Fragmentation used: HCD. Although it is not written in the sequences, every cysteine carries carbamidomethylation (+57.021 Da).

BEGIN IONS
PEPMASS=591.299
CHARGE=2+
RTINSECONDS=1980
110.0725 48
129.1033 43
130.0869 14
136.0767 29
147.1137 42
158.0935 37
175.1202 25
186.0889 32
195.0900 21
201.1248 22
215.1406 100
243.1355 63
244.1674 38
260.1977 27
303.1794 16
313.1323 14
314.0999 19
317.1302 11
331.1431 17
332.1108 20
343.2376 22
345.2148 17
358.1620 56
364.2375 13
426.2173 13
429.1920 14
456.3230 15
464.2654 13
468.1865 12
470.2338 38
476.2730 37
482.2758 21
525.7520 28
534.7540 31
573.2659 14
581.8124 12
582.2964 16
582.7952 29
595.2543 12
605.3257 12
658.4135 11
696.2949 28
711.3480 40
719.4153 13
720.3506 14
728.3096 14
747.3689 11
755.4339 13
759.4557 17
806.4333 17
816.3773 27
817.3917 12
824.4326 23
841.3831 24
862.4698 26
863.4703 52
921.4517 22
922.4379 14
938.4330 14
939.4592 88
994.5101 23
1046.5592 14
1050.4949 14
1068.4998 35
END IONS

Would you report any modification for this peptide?
No modification to report.

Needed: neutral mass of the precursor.
With 1.00728 as the proton mass, (m/z − 1.00728) × 2 = 1180.583 Da.

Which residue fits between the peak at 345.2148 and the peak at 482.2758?
It works out to 137.0610, which fits histidine (H) (residue mass 137.0589).

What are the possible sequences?
IEDINDHTPK
Probability correct: 0.99

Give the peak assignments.
110.0725 (imm. H); 129.1033 (y1-H2O); 130.0869 (y1-NH3); 147.1137 (y1); 215.1406 (a2); 243.1355 (b2); 244.1674 (y2); 345.2148 (y3); 358.1620 (b3); 464.2654 (y4-H2O); 468.1865 (int(NDHT)); 470.2338 (y8 2+); 482.2758 (y4); 525.7520 (y9-H2O 2+); 534.7540 (y9 2+); 582.2964 (precursor-H2O 2+); 711.3480 (y6); 824.4326 (y7); 921.4517 (y8-H2O); 922.4379 (y8-NH3); 938.4330 (b8); 939.4592 (y8); 1050.4949 (y9-H2O); 1068.4998 (y9)

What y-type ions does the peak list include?
y1, y2, y3, y4, y6, y7, y8 and y9.

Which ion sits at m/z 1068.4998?
The annotation at m/z 1068.4998 is y9, which stands for the last 9 residues (EDINDHTPK), charge 1+.

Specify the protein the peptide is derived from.
Protocadherin gamma-B4 (PCDHGB4, Q9UN71), residues 123 to 132 (other genes whose proteins hold it: 1).

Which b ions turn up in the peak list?
b2, b3 and b8.